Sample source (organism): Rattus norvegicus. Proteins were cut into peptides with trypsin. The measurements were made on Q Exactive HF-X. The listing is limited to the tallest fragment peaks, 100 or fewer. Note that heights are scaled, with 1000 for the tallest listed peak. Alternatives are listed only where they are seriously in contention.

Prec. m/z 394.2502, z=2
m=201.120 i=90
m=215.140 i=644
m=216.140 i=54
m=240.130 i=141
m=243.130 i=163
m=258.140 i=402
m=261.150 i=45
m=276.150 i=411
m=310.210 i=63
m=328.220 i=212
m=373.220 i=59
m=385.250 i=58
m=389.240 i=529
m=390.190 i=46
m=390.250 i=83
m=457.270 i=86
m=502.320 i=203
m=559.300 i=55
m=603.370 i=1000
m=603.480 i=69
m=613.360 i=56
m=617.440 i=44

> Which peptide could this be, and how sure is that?
AITLLEK [near certain]

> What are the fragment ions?
int. IT at 215.140 | y2-18 at 258.140 | y2 at 276.150 | precursor-18^2 at 385.250 | y3 at 389.240 | y4 at 502.320 | y5 at 603.370